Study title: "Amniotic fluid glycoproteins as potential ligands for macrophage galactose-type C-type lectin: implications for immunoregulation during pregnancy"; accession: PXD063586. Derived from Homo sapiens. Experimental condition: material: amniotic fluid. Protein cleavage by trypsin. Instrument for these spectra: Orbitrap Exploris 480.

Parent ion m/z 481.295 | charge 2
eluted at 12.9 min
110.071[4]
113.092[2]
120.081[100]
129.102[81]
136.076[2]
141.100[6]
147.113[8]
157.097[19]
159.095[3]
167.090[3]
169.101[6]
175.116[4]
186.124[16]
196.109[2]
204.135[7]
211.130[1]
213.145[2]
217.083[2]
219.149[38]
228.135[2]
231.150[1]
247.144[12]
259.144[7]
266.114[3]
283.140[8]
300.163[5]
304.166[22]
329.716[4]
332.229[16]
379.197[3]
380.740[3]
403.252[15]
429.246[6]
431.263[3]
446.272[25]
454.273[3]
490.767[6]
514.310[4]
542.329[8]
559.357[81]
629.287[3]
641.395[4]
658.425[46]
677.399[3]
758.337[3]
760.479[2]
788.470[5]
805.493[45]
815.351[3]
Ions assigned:
147.113 → y1+ +K
332.229 → y2+ +K[Carbamidomethyl]
446.272 → y3+ +N
559.357 → y4+ +L
658.425 → y5+ +V
329.716 → y5++
805.493 → y6+ +F
403.252 → y6++
157.097 → b2+ +GV
304.166 → b3+ +F
429.246 → y3-NH3+
542.329 → y4-NH3+
641.395 → y5-NH3+
788.470 → y6-NH3+
129.102 → a2+
219.149 → VF-CO internal
228.135 → LN internal
247.144 → VF internal
120.081 → immonium F
Proposed peptide: GVFVLNK[Carbamidomethyl]K
Posterior probability: 0.70
Other contenders: something else, probability 0.30
Neutral mass: 960.575 Da